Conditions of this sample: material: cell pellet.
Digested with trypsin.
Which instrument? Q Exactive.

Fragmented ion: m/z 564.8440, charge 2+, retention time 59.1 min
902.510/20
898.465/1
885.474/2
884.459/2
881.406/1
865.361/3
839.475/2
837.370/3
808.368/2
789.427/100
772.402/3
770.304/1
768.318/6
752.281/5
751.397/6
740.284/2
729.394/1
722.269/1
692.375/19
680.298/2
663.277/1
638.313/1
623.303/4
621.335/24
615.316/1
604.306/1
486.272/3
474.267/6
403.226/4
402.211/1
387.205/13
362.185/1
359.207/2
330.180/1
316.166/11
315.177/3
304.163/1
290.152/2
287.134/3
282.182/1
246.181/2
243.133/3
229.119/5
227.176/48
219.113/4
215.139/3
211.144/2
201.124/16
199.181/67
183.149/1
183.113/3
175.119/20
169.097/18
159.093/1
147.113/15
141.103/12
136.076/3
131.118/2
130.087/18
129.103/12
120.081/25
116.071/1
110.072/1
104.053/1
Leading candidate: IIIPAFAVER - very high
PTMs: none
Error: +2.8 ppm
Bonds covered: 7 of 9
Source protein: Metallo-beta-lactamase (HMPREF9195_01613, A0AA87NR17)
Precursor neutral mass: 1127.673 Da
Order taken from the database: A7-V8
Marked peaks: imm(F) (120.08), int. PA-CO (141.10), int. PA (169.10), y1 (175.12), int. IP-CO (183.15), a2 (199.18), int. VE-CO (201.12), int. IP (211.14), int. AF (219.11), b2 (227.18), int. VE (229.12), int. IPA (282.18), y2-NH3 (287.13), int. AFA (290.15), y2 (304.16), int. PAF (316.17), int. PAFA (387.21), y4 (474.27), int. PAFAV (486.27), y5-NH3 (604.31), int. PAFAVE (615.32), y5 (621.34), y6 (692.38), y7-NH3 (772.40), y7 (789.43), y8 (902.51)